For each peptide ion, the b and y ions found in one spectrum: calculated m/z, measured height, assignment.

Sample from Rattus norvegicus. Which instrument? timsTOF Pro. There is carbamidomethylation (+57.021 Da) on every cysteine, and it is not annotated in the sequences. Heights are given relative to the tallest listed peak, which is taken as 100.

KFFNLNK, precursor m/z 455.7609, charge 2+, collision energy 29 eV
261.156	62	y2
374.240	72	y3
488.283	45	y4
537.282	52	b4
635.351	62	y5
650.366	55	b5
782.420	100	y6

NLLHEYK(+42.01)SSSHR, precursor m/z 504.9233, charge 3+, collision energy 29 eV
243.625	73	y4++
312.178	29	y2
372.193	31	y6++
399.210	30	y3
453.725	44	y7++
478.277	34	b4
486.242	95	y4
518.246	54	y8++
573.274	100	y5
586.776	66	y9++
607.320	68	b5
643.318	89	y10++
699.860	40	y11++
743.379	22	y6
770.383	36	b6
906.443	13	y7
940.489	31	b7
1035.485	33	y8
1172.544	27	y9

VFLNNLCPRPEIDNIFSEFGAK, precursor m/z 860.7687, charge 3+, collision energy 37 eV
247.144	54	b2
474.271	93	b4
588.314	52	b5
701.398	56	b6
785.383	49	y7
860.439	91	y15++
861.429	100	b7
940.454	56	y16++
996.996	29	y17++
1054.017	88	y18++
1111.039	85	y19++
1167.581	60	y20++

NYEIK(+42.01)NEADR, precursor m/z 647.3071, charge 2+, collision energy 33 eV
278.114	23	b2
290.146	15	y2
361.183	10	y3
407.156	72	b3
490.226	16	y4
520.240	23	b4
604.269	67	y5
690.346	10	b5
774.374	100	y6
804.389	2	b6
887.458	61	y7
933.431	7	b7
1004.468	3	b8
1016.501	48	y8
1179.564	3	y9

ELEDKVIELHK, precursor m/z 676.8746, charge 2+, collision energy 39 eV
284.172	96	y2
397.256	92	y3
526.298	33	y4
615.298	51	b5
639.382	100	y5
714.367	54	b6
866.546	30	y7
956.494	80	b8
981.573	82	y8
1069.578	61	b9
1110.615	29	y9

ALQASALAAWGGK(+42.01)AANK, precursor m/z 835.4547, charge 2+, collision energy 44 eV
313.187	67	b3
332.193	24	y3
384.224	37	b4
403.230	23	y4
471.256	23	b5
542.293	38	b6
573.336	8	y5
630.357	20	y6
655.377	30	b7
687.378	100	y7
726.414	37	b8
797.452	48	b9
873.458	97	y8
944.495	58	y9
983.531	25	b10
1015.532	55	y10
1040.552	17	b11
1097.574	20	b12
1128.616	36	y11
1199.653	27	y12
1267.679	11	b13
1286.685	23	y13
1357.722	14	y14
1409.754	16	b15

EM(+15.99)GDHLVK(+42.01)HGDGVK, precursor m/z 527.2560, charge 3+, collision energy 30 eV
303.203	55	y3
391.711	52	y7++
418.230	19	y4
441.246	41	y8++
475.251	67	y5
497.788	44	y9++
553.258	35	b9++
566.317	83	y10++
586.193	37	b5
612.310	63	y6
623.831	37	y11++
639.283	100	b11++
652.341	100	y12++
667.793	24	b12++
699.277	33	b6
717.328	46	b13++
725.859	54	y13++
782.416	25	y7
798.345	32	b7
881.484	46	y8
968.451	13	b8
994.568	4	y9
1131.627	13	y10

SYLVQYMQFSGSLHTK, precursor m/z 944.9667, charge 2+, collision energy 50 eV
251.103	38	b2
364.187	100	b3
385.219	34	y3
463.255	28	b4
498.303	29	y4
585.336	17	y5
591.314	11	b5
642.357	22	y6
729.389	26	y7
754.377	50	b6
876.457	9	y8
885.417	51	b7
1004.516	14	y9
1013.476	5	b8
1135.556	13	y10
1298.620	18	y11
1426.678	23	y12